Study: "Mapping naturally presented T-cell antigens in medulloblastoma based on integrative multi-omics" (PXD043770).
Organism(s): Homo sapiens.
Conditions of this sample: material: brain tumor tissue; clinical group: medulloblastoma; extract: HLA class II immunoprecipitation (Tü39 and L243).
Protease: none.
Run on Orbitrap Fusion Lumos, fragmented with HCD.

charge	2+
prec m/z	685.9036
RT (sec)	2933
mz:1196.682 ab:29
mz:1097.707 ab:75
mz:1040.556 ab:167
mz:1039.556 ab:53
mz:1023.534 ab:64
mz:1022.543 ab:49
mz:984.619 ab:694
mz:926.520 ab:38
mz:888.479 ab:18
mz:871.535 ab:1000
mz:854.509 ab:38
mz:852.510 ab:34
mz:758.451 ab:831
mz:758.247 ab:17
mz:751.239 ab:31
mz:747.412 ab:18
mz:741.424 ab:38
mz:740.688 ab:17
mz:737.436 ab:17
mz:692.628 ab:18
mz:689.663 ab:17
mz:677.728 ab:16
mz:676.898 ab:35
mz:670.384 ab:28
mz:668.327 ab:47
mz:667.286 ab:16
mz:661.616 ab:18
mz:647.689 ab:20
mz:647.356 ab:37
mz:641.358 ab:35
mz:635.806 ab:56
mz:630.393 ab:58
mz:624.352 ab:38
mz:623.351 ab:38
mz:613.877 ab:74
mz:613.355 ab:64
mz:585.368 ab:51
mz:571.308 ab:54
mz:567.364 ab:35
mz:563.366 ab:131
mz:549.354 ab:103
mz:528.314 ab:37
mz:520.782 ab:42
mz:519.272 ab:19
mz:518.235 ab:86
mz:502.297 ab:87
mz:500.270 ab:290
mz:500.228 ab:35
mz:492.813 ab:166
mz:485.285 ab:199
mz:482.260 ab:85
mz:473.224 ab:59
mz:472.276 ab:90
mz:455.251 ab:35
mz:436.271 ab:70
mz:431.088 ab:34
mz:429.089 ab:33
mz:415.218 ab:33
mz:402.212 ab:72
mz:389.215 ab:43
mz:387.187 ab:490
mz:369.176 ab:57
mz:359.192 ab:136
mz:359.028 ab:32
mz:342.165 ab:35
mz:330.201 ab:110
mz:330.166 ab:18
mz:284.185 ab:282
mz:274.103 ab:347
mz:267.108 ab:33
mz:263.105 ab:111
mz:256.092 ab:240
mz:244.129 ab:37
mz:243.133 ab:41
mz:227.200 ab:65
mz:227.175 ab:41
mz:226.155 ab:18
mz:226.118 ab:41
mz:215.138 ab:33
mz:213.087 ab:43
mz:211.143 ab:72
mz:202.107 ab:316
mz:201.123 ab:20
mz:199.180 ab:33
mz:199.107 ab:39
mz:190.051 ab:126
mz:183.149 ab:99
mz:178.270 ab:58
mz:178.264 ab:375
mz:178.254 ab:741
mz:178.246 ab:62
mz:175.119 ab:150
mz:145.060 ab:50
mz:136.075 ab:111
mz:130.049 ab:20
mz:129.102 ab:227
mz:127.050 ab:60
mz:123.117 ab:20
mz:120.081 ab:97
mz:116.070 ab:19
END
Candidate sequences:
1. GSEIIIAGKLVDR - 99%
Modified residues: none
Explained intensity: 52%
Bond coverage: 9 of 12
Organism: Homo sapiens
Residues the ladder does not order: G1-S2, A7-G8, V11-D12
Identified fragments: 871.535 is y8, 758.451 is y7, 984.619 is y9, 387.187 is b4, 274.103 is b3, 500.270 is b5, 256.092 is b3-H2O, 492.813 is y9++, 175.119 is y1, 359.192 is a4, 549.354 is y10++, 472.276 is a5, 502.297 is y4, 482.260 is b5-H2O, 1097.707 is y10, 613.877 is y11++, 436.271 is y8++, 613.355 is b6, 127.050 is b2-H2O, 630.393 is y5, 369.176 is b4-H2O, 145.060 is b2, 389.215 is y3, 243.133 is internal-EI, 227.175 is internal-II, 854.509 is y8-NH3, 676.898 is precursor-H2O++, 199.180 is internal-II-CO, 215.138 is internal-EI-CO, 1196.682 is b12, 670.384 is y6-NH3, 330.166 is internal-SEI